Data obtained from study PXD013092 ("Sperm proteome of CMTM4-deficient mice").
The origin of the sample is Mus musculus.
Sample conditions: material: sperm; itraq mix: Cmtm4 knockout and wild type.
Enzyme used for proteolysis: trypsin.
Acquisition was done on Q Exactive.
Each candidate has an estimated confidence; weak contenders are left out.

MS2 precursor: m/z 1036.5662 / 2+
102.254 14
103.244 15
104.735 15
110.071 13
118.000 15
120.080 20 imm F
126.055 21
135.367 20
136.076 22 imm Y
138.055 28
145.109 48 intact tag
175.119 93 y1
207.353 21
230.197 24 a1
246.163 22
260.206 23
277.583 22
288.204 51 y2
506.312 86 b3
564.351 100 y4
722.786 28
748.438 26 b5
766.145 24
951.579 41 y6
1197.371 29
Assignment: (+144.10)-LTFLEEEDK(+144.10)DLYIR
Probability correct: 90%
Runners-up: none close
Mods: an iTRAQ 4-plex tag on the N-terminus and an iTRAQ 4-plex tag on K9 | Calculated monoisotopic mass: 2071.1081 Da | Error: +4.7 ppm | Intensity explained: 62% | Observed mass: 2071.118 Da | Stretches of unproven order: L1-F3, L4-E5, E6-D8, K9-D10, L11-Y12